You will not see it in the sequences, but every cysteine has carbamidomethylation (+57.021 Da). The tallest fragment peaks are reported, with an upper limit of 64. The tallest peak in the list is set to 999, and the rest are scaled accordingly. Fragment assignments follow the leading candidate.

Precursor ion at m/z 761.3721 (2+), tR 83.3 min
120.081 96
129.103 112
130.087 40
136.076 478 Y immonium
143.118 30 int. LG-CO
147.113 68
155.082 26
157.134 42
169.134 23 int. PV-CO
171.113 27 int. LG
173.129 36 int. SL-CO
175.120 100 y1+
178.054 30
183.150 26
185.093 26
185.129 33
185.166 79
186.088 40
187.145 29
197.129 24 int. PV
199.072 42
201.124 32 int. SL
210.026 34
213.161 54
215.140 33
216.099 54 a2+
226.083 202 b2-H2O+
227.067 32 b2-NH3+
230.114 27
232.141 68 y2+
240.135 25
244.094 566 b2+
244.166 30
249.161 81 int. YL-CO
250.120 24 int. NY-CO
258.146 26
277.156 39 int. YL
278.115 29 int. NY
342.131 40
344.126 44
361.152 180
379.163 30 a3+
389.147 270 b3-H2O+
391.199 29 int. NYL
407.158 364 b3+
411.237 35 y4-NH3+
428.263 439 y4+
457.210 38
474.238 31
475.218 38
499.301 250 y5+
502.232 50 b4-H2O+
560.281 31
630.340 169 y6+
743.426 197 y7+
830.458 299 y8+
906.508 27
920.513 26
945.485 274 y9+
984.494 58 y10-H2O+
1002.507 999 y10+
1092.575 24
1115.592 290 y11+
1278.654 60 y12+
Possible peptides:
* ENYLGN(deam)SLMAPVGR: high, 99%
Elemental formula: C65H104N18O22S
Precursor error: +0.2 ppm
Bonds covered: 11 of 13
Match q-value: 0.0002
Measured neutral mass: 1520.730 Da
Residues the ladder does not order: E1-N2, P11-V12

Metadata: The sample under study is from Homo sapiens. Conditions of this sample: strain: A375 melanoma cell line; material: cells; extract: streptavidin enrichment of biotinylated proteins. Proteins were proteolysed with trypsin. MS instrument: Q Exactive | fragmentation: HCD.